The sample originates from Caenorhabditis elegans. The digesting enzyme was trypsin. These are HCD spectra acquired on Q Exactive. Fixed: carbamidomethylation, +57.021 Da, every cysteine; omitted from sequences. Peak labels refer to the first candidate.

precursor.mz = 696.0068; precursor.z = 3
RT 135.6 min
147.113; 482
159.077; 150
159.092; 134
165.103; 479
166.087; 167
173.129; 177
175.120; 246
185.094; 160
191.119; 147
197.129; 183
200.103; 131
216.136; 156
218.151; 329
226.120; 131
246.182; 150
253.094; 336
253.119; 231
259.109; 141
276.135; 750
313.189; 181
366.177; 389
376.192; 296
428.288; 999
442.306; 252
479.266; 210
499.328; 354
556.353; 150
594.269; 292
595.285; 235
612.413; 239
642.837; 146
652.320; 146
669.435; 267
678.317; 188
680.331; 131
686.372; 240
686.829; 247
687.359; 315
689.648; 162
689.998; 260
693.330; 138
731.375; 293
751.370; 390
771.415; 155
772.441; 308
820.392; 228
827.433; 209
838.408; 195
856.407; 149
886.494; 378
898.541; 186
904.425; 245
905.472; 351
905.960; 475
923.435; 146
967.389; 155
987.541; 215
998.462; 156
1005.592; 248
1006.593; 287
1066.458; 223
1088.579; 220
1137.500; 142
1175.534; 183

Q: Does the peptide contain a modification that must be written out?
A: Negative.

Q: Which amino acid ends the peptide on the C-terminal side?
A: Lysine [K].

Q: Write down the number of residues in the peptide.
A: The peptide is 19 residues long.

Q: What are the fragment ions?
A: 147.113: y1; 218.151: y2; 253.094: b2; 366.177: b3; 376.192: b7^2+; 428.288: y4; 479.266: b4; 499.328: y5; 612.413: y6; 680.331: b6; 689.998: prec-H2O^3+; 751.370: b7; 772.441: y7; 820.392: b8-H2O; 838.408: b8; 886.494: y8; 987.541: y9; 1088.579: y10

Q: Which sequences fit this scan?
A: DHIISNASCTTNCLAPLAK - 99%

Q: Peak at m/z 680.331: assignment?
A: m/z 680.331 corresponds to b6, i.e. the first 6 residues (DHIISN), charge 1+.

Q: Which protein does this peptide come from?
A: Glyceraldehyde-3-phosphate dehydrogenase 2 (gpd-2, P17329), residues 150 to 168; the same sequence is also encoded elsewhere (other genes: 1).

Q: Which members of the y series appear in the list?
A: y1, y2, y4, y5, y6, y7, y8, y9 and y10.

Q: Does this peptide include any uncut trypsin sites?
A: The peptide contains none.